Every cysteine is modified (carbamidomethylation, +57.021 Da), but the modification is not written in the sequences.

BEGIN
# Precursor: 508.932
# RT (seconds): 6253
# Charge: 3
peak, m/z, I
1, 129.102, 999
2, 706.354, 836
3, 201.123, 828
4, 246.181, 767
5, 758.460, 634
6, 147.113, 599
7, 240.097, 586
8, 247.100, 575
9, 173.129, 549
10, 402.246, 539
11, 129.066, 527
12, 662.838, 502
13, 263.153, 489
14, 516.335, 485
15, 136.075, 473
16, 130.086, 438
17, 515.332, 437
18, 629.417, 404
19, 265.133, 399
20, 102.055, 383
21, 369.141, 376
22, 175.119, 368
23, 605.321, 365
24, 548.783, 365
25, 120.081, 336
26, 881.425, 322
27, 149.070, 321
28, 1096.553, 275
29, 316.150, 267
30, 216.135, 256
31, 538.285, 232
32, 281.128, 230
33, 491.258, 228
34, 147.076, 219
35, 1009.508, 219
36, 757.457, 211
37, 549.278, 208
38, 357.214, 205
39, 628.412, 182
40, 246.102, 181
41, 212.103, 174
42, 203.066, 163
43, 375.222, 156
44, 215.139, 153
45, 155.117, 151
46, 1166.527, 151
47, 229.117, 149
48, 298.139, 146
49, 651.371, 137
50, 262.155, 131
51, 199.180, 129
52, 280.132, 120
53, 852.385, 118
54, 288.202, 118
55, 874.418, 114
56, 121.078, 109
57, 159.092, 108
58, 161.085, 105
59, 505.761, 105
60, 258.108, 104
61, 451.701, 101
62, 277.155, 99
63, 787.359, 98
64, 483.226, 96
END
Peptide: LSDLSKDDLYEVK (very strong, 99%)
PTMs: none
Formula: C67H109N15O25
Calculated monoisotopic mass: 1523.7719 Da
Intensity explained: 45%
Cleavages seen: 10 of 12
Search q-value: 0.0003
Measured neutral mass: 1523.774 Da
Order taken from the database: S5-K6
Ion assignments: y1-18 = 129.102, y12^2 = 706.354, b2 = 201.123, y2 = 246.181, y1 = 147.113, a2 = 173.129, y11^2 = 662.838, imm. Y = 136.075, y1-17 = 130.086, imm. E = 102.055, y10^2 = 605.321, y9^2 = 548.783, y7 = 881.425, y9 = 1096.553, b3 = 316.150, y4 = 538.285, y3-18 = 357.214, y3 = 375.222, b3-18 = 298.139, y5 = 651.371, b8 = 874.418
Probably co-isolated: EQELINLR/2 at m/z 507.78, with y1 = 175.119, b2 = 258.108, y2 = 288.202, y3 = 402.246, y4 = 515.332, y5 = 628.412, y6 = 757.457

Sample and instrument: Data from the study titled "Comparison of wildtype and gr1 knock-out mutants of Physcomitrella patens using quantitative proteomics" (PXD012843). The sample derives from Physcomitrium patens. The protease used was trypsin. The fragmentation method was HCD, and the measurements were made on Q Exactive.